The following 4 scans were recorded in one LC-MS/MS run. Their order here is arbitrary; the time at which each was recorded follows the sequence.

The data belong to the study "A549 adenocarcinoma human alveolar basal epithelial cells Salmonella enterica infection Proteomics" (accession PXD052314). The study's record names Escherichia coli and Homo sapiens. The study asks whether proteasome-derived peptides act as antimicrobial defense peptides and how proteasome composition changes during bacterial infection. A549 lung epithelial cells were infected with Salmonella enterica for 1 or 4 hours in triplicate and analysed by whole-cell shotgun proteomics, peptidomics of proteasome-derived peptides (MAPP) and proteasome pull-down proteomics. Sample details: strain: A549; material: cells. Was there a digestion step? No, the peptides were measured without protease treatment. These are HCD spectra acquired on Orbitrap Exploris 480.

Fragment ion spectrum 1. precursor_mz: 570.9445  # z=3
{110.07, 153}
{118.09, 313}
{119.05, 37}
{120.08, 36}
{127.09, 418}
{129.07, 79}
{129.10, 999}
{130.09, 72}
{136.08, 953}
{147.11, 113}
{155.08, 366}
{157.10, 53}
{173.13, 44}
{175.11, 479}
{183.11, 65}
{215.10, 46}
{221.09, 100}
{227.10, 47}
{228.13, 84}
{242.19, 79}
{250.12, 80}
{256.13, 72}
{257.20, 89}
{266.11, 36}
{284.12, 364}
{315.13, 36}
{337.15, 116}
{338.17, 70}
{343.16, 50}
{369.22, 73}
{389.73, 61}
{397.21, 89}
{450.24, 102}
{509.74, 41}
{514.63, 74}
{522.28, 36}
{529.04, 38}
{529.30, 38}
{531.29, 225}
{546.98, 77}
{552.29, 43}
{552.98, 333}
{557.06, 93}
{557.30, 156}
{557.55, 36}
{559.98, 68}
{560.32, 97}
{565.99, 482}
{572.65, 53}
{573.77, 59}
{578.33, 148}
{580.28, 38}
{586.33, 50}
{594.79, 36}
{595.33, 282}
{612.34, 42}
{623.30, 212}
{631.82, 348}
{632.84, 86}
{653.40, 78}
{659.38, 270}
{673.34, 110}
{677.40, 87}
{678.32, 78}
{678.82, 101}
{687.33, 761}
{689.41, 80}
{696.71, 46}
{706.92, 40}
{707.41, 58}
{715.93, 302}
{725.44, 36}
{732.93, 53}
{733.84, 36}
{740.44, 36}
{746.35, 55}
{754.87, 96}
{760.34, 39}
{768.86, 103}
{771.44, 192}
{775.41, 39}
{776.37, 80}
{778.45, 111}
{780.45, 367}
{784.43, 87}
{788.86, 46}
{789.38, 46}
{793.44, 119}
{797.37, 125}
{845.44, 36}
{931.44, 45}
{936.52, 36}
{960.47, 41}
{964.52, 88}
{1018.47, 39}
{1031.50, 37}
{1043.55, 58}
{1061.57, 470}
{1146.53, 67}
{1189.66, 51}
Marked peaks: 118.09: y1, 175.11: y2, 338.17: y3, 129.07: b2, 228.13: b3, 343.16: b4, 931.44: b9, 1018.47: b10, 509.74: b10++, 594.79: b12++, 623.30: b13++, 687.33: b14++, 768.86: b15++, 797.37: b16++, 157.10: y2-H2O, 733.84: y14-NH3++, 776.37: b8-H2O, 678.82: b14-NH3++, 788.86: b16-NH3++, 110.07: H immonium, 136.08: Y immonium
Candidates, best first:
1) GAVDADKHHSLGGQYGV: 0.99
RT: 31.4 min

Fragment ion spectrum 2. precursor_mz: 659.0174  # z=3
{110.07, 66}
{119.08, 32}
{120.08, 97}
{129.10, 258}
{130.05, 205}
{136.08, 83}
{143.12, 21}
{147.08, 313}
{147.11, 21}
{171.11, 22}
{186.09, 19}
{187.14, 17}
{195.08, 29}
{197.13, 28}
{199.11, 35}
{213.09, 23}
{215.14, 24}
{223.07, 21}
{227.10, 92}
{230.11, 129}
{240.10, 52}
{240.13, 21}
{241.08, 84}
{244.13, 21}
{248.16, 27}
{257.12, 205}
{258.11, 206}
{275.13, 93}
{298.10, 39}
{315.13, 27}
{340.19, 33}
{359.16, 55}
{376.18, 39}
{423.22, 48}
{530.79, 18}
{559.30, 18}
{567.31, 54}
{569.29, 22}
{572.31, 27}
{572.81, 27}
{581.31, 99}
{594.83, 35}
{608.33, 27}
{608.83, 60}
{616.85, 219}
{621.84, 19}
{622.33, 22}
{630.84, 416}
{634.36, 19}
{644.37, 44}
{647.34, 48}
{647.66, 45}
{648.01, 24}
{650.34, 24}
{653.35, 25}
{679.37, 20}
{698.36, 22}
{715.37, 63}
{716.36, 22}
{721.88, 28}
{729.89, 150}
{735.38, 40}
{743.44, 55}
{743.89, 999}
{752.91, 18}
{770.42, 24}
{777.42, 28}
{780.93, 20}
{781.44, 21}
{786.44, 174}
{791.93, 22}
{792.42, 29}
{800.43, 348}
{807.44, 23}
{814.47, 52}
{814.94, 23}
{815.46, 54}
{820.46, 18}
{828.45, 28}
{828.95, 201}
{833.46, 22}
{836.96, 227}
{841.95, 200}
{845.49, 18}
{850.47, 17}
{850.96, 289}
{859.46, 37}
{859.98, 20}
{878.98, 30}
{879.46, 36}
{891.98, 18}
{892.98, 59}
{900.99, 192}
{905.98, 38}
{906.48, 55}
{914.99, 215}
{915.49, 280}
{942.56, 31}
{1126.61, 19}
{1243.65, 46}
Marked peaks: 147.08: y1, 275.13: y2, 376.18: y3, 715.37: y6, 915.49: y8, 581.31: b10++, 630.84: b11++, 679.37: b12++, 743.89: b13++, 800.43: b14++, 850.96: b15++, 914.99: b16++, 130.05: y1-NH3, 257.12: y2-H2O, 258.11: y2-NH3, 359.16: y3-NH3, 572.31: b10-H2O++, 1243.65: b11-NH3, 621.84: b11-H2O++, 622.33: b11-NH3++, 735.38: b13-NH3++, 791.93: b14-NH3++, 841.95: b15-H2O++, 905.98: b16-H2O++, 653.35: p-NH3+++, 187.14: int. LT-CO, 197.13: int. VP, 199.11: int. PE-CO, 215.14: int. LT, 227.10: int. PE, 230.11: int. TQ, 340.19: int. PEL, 569.29: int. PELTQ, 136.08: Y immonium, 572.81: b10-H2O++ isotope, 792.42: b14-NH3++ isotope, 906.48: b16-H2O++ isotope
Candidates, best first:
1) RGSQQYRALTVPELTQQ: 0.99
RT: 50.8 min

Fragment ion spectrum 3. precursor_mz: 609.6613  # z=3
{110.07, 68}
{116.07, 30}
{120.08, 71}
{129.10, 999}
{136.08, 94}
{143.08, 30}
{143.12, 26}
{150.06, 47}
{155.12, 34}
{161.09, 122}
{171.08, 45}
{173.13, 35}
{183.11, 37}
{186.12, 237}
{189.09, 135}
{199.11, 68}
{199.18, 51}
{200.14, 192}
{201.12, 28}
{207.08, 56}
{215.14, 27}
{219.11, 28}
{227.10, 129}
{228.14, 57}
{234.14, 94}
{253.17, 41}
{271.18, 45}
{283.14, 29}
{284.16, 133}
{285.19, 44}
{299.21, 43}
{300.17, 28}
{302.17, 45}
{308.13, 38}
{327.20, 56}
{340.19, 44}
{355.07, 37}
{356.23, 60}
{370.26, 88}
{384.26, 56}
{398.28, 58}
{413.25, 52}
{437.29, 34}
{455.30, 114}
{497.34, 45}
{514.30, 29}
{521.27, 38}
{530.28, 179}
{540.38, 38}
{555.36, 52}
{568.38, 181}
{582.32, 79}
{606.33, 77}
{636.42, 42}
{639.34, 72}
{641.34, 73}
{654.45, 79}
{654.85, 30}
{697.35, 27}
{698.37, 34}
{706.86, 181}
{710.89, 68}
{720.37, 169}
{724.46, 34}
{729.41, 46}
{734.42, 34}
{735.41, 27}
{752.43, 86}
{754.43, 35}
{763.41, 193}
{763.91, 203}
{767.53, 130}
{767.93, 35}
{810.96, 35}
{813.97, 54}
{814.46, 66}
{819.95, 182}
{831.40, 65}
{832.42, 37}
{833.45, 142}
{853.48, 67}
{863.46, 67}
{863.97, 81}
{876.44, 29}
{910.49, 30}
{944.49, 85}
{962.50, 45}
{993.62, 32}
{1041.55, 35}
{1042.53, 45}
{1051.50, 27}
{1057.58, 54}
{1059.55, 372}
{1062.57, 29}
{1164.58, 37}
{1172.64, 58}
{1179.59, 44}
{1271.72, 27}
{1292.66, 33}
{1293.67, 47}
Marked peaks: 234.14: y2, 582.32: y5, 697.35: y6, 641.34: y11++, 706.86: y12++, 763.41: y13++, 819.95: y14++, 863.46: y15++, 189.09: b2, 302.17: b3, 171.08: b2-H2O, 284.16: b3-H2O, 161.09: a2, 136.08: Y immonium, 763.91: y13++ isotope, 863.97: y15++ isotope
Candidates, best first:
1) TSLLMERLSVDYGKKS: 0.99
Likely also present: AKAVGKVIPELNGKLTGM (3+, m/z 609.36): 150.06: y1, 200.14: b2, 207.08: y2, 271.18: b3, 308.13: y3, 555.36: b6, 606.33: y6, 720.37: y7, 833.45: y8, 962.50: y9, 1059.55: y10, 1172.64: y11
RT: 53.1 min

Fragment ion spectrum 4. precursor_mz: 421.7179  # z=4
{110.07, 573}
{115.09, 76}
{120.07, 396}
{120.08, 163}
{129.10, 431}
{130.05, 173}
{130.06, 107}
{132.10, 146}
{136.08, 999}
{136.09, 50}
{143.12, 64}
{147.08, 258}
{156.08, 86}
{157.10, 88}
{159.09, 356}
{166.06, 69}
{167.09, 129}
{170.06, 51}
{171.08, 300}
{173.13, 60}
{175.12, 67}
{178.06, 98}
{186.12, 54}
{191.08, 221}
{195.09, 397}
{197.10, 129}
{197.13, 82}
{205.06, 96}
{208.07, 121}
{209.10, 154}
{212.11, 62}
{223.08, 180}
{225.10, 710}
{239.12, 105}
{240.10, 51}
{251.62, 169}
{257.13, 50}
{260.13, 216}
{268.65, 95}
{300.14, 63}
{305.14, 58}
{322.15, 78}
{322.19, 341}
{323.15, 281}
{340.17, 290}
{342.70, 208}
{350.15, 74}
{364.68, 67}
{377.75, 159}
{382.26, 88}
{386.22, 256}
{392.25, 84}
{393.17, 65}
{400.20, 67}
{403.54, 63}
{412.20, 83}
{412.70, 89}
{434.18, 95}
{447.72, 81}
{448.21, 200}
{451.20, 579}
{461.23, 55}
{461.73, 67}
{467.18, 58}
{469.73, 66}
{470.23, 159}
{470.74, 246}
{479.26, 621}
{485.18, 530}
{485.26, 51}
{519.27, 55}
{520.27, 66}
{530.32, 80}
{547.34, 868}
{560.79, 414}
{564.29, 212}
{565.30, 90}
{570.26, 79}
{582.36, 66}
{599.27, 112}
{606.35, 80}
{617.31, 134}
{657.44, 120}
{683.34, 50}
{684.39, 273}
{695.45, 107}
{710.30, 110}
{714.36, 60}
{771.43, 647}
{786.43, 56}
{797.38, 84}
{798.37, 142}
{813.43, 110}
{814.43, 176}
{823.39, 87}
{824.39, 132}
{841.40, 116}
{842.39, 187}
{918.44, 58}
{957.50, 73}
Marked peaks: 547.34: y4, 684.39: y5, 342.70: y5++, 771.43: y6, 386.22: y6++, 957.50: y7, 479.26: y7++, 560.79: y8++, 195.09: b2, 323.15: b3, 451.20: b4, 564.29: b5, 412.20: b10+++, 470.74: y7-NH3++, 305.14: b3-H2O, 434.18: b4-NH3, 448.21: b7-H2O++, 167.09: a2, 197.10: int. SH-CO, 225.10: int. SH, 257.13: int. QQ, 322.15: int. YW-CO, 350.15: int. YW, 382.26: int. PRK, 110.07: H immonium, 120.08: F immonium, 136.08: Y immonium, 159.09: W immonium
Candidates, best first:
1) GHQQLYWSHPRKF: 0.99
RT: 32.8 min